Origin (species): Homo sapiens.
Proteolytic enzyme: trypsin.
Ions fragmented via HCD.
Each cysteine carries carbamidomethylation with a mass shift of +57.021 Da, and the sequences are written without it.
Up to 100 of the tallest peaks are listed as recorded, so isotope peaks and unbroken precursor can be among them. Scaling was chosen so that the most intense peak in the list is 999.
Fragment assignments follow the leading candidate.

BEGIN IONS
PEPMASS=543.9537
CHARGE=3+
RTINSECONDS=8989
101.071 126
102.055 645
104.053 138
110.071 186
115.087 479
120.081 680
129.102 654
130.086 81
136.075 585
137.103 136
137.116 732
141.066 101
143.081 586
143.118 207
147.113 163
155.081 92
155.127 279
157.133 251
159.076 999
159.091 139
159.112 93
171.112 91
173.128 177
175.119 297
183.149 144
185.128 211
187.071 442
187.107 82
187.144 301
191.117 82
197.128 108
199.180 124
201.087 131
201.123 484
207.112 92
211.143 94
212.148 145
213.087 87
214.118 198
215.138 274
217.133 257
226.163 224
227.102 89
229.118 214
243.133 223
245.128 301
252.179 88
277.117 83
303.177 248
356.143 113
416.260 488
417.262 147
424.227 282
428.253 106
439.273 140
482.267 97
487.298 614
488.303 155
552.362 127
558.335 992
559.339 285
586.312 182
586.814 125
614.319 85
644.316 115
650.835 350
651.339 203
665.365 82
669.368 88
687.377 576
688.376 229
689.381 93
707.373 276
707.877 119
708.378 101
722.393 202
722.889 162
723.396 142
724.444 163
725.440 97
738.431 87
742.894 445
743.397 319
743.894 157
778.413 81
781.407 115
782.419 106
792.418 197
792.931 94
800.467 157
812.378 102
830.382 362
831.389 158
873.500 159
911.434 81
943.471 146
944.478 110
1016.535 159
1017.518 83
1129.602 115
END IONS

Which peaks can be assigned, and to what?
- imm. Q, 101.071
- imm. E, 102.055
- a2, 159.076
- y1, 175.119
- b2, 187.071
- y2, 303.177
- y3, 416.260
- y3+i, 417.262
- internal N[Deamidated]AKL, 428.253
- y4, 487.298
- y4+i, 488.303
- y5, 558.335
- y5+i, 559.339
- b6, 614.319
- y6-H2O, 669.368
- y6, 687.377
- y6+i, 688.376
- y6+2i, 689.381
- y13²⁺, 722.393
- y13²⁺+i, 722.889
- y13²⁺+2i, 723.396
- y7, 800.467
- b8-H2O, 812.378
- b8, 830.382
- b8+i, 831.389
- b9, 943.471
- b9+i, 944.478
- y9, 1016.535

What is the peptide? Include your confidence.
DAN[Deamidated]AKLSELEAALQR (near certain)

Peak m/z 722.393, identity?
m/z 722.393 corresponds to y13²⁺, i.e. the last 13 residues (NAKLSELEAALQR), charge 2+.